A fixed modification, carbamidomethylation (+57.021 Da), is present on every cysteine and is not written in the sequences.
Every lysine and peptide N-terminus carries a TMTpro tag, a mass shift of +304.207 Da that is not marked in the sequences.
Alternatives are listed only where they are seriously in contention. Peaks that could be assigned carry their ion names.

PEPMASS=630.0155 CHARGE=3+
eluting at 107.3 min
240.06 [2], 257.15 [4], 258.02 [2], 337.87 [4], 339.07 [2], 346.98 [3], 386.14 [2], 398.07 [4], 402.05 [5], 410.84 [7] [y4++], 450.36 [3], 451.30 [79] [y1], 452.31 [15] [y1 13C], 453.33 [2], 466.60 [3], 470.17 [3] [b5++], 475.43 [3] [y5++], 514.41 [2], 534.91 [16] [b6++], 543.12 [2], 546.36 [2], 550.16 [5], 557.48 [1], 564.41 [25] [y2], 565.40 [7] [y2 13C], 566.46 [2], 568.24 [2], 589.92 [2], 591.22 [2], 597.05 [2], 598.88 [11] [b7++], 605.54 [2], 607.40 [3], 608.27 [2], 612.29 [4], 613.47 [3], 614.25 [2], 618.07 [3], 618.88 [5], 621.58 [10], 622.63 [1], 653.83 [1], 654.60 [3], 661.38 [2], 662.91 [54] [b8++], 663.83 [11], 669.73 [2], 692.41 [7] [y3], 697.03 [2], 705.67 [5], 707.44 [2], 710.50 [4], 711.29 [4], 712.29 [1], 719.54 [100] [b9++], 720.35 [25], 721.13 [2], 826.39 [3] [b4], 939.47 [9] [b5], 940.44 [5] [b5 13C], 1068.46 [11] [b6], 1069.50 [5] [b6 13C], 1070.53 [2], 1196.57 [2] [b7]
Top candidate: YNEDLEQQIK (0.99)
Modifications: only the fixed ones | Molecular formula: C71[13C]14H136N16[15N]4O27 | Precursor mass error: +0.6 ppm | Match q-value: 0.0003 | Source protein: Centrosomal protein of 290 kDa (CEP290, O15078)

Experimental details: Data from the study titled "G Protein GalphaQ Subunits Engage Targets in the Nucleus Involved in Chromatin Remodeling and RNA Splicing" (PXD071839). Organism(s): Homo sapiens. Sample conditions: strain: HEK293A; material: cells; extract: streptavidin pulldown of biotinylated proteins; multiplexed conditions: Galphaq(Q209L)-TurboID, Galphaq(wild type)-TurboID, TurboID-CaaX control. Enzymatic digestion was performed using trypsin. These are CID spectra acquired on Orbitrap Fusion. Fragments were measured at unit resolution, so match them within 0.5 m/z.